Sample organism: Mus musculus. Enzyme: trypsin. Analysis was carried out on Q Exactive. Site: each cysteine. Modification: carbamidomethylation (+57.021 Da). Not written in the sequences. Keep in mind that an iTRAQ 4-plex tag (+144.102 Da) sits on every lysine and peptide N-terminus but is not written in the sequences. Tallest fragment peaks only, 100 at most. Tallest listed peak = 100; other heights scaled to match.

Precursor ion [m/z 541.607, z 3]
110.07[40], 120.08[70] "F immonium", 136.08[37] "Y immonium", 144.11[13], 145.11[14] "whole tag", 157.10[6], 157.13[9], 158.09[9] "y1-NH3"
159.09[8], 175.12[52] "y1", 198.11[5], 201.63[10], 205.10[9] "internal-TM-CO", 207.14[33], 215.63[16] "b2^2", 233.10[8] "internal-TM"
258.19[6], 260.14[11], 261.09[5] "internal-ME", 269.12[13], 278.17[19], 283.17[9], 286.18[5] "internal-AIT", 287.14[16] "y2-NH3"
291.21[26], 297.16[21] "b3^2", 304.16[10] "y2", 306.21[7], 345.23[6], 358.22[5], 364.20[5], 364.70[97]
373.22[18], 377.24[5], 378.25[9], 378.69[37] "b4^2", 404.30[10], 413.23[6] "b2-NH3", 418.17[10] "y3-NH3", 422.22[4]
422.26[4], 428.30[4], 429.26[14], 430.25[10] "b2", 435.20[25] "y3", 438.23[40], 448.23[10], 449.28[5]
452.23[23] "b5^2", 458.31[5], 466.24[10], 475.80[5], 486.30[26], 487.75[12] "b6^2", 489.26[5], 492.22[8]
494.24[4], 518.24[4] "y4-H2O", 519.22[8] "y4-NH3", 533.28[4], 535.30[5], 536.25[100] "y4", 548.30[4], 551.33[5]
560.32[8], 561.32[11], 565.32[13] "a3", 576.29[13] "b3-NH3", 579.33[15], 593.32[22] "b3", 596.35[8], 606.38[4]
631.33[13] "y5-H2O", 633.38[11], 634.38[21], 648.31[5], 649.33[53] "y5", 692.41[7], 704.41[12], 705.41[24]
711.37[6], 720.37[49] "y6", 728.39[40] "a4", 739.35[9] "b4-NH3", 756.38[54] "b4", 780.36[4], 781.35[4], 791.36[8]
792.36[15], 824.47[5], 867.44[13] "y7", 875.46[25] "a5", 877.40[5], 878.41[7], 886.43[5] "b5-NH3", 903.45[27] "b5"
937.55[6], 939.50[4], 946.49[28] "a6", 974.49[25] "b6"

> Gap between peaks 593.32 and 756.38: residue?
The step is 163.06; tyrosine (Y) has residue mass 163.06 and matches it.

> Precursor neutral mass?
Applying (m/z − 1.00728) × 3 yields 1621.799 Da.

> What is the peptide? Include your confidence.
REYYFAITMER
Posterior probability: 0.99

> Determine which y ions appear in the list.
y1, y2, y3, y4, y5, y6 and y7.

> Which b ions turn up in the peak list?
b2, b3, b4, b5 and b6.

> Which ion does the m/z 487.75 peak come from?
Peak m/z 487.75 -> b6^2: the first 6 residues (REYYFA), charge 2+.